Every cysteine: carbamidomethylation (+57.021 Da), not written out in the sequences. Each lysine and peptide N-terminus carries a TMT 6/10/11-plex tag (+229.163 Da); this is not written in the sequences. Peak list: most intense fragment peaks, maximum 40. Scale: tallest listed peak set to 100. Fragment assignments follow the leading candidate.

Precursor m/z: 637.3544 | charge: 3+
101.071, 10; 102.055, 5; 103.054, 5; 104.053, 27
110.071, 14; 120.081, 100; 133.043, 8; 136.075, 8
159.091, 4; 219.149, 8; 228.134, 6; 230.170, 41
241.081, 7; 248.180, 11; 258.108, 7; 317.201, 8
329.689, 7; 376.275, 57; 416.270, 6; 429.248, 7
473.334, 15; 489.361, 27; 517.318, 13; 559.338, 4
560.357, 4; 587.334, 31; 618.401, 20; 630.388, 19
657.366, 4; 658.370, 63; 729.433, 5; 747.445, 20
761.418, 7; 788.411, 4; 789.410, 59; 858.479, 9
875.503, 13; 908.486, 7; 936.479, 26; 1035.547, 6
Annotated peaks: 120.081: Imm-F; 658.370: b5+; 789.410: b6+; 376.275: y1+; 230.170: tag ion; 587.334: b4+; 104.053: Imm-M; 489.361: y2+; 936.479: b7+; 618.401: y3+; 747.445: y4+; 875.503: y5+; 101.071: Imm-Q; 858.479: y5-NH3+; 317.201: b1+; 761.418: a6+; 258.108: QE internal; 429.248: y5-H2O++; 908.486: a7+; 1035.547: b8+; 416.270: b2+; 228.134: VQ internal; 729.433: y4-H2O+; 102.055: Imm-E; 559.338: a4+
Plausible peptides:
* SVGNAMFVQEELK 0.99
Elemental formula: C79[13C]8H142N18[15N]2O25S; Precursor error: +1.5 ppm; Explained intensity: 81%; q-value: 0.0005; Order taken from the database: G3-N4

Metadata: Species sampled: Bos taurus. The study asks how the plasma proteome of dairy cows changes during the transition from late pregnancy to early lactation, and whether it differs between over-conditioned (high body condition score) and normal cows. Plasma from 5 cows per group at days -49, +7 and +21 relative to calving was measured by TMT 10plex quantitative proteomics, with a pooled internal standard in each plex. Sample details: strain: Holstein; material: blood plasma. The protease here was trypsin. Instrument of acquisition: Q Exactive Plus.